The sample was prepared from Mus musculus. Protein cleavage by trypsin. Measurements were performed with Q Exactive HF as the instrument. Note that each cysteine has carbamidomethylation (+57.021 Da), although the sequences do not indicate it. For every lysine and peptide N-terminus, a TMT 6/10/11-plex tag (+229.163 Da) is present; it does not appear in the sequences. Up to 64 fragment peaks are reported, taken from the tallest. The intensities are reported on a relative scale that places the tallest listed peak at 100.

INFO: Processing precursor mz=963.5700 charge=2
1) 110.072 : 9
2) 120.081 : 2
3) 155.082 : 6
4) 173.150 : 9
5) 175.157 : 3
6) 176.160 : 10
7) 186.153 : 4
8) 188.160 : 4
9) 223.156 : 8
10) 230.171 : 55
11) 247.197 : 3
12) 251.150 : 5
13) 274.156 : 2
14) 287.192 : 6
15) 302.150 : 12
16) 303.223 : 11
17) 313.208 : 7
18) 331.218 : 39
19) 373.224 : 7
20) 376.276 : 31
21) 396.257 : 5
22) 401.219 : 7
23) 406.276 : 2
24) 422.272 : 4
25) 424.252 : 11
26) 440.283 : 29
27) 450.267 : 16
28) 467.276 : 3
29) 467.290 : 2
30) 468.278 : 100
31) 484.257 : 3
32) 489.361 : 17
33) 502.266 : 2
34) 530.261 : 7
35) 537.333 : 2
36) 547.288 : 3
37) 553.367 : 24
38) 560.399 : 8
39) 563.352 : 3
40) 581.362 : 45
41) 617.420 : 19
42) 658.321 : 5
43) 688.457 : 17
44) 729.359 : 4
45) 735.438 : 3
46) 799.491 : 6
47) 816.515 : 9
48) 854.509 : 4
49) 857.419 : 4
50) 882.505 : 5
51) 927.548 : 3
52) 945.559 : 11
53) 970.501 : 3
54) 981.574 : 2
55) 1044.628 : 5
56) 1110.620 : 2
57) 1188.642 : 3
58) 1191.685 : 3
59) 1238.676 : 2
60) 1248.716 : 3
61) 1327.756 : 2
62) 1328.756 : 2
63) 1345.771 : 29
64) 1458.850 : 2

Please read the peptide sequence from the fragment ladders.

Precursor m/z 963.5700, charge 2+, neutral mass 1925.125 Da.

In the y series, reading runs from the C-terminus and begins at water plus a proton (19.018):
y1 376.276: +357.258 = K(+229.16)
y2 489.361: +113.085 = L/I
y3 560.399: +71.038 = A
y4 617.420: +57.021 = G
y5 688.457: +71.037 = A
y6 816.515: +128.058 = Q
y7 945.559: +129.044 = E
y8 1044.628: +99.069 = V
y10 1248.716: +204.088 = a gap that may be F + G (this step gives no order)
y11 1345.771: +97.055 = P
y12 1458.850: +113.079 = L/I
From the final y ion to the whole peptide (MH+): 467.28 = a gap that may be H + T, after taking off the terminal +229.16 (this step gives no order)

b ladder (N-terminus first), start = proton (1.007):
b1 331.218: +330.211 = T with the terminal +229.16
b2 468.278: +137.060 = H
b3 581.362: +113.084 = L/I
b5 735.438: +154.076 = a gap that may be G + P (this step gives no order)
b6 882.505: +147.067 = F
b7 981.574: +99.069 = V
b8 1110.620: +129.046 = E
b9 1238.676: +128.056 = Q

Across the two ladders, b 735.438 to the complement of y 1248.716: 57.01 = G

The matching sequence is THLPGFVEQAGALK, which has a calculated mass of 1925.114 Da. The ladders do not distinguish L from I.

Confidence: 0.99
Annotated peaks:
110.072 → H immonium
120.081 → F immonium
155.082 → internal PG
223.156 → internal HL-CO
230.171 → whole tag
251.150 → internal HL
302.150 → internal PGF
303.223 → a1
331.218 → b1
376.276 → y1
401.219 → internal PGFV
440.283 → a2
450.267 → b2-H2O
468.278 → b2
489.361 → y2
530.261 → internal PGFVE
553.367 → a3
560.399 → y3
563.352 → b3-H2O
581.362 → b3
617.420 → y4
658.321 → internal PGFVEQ
688.457 → y5
735.438 → b5
799.491 → y6-NH3
816.515 → y6
854.509 → a6
882.505 → b6
927.548 → y7-H2O
945.559 → y7
981.574 → b7
1044.628 → y8
1110.620 → b8
1238.676 → b9
1248.716 → y10
1327.756 → y11-H2O
1328.756 → y11-H2O 13C
1345.771 → y11
1458.850 → y12